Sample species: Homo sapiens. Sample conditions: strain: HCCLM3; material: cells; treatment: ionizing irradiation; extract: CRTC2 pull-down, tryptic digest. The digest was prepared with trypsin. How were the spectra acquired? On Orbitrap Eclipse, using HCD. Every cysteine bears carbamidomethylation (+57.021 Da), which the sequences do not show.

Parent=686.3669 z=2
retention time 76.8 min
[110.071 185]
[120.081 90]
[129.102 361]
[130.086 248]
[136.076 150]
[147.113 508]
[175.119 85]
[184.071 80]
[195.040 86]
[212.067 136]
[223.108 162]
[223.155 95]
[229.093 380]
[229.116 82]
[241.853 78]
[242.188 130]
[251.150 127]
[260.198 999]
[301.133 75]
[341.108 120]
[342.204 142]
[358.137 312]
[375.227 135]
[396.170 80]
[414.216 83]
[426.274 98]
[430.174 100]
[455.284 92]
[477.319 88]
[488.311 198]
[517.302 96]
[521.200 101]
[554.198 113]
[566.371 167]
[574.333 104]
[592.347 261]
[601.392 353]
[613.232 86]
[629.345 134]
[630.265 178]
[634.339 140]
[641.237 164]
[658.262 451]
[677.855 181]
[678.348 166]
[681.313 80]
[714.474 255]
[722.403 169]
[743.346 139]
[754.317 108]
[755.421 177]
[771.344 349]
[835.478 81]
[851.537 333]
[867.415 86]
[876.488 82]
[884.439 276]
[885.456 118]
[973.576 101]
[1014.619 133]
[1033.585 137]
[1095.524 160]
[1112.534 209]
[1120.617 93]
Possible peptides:
* NNEYHILLDIK (prob. 99%)
Modifications: none
Calculated monoisotopic mass: 1370.7194 Da
Backbone bonds with an ion: 10 of 10
From protein: Keratin, type I cytoskeletal 20 (KRT20, P35900)
Protein's organism: Homo sapiens
Termini: one end was not made by the enzyme
Order not fixed by the main ion series: none
Ions assigned: {"260.198": "y(2)", "147.113": "y(1)", "658.262": "b(5)", "229.093": "b(2)", "129.102": "y(1)-18", "601.392": "y(5)", "771.344": "b(6)", "851.537": "y(7)", "358.137": "b(3)", "884.439": "b(7)", "714.474": "y(6)", "130.086": "y(1)-17", "1112.534": "b(9)", "488.311": "y(4)", "110.071": "imm. H", "677.855": "parent-17^2", "630.265": "a(5)", "641.237": "b(5)-17", "1095.524": "b(9)-17", "136.076": "imm. Y", "342.204": "LLD internal", "743.346": "a(6)", "212.067": "b(2)-17", "375.227": "y(3)", "629.345": "y(10)^2", "242.188": "y(2)-18", "251.150": "HI internal", "341.108": "b(3)-17", "754.317": "b(6)-17", "521.200": "b(4)", "430.174": "EYH internal", "426.274": "y(7)^2", "223.155": "HI-28 internal", "455.284": "ILLD internal", "477.319": "HILL internal", "414.216": "YHI internal", "301.133": "YH internal"}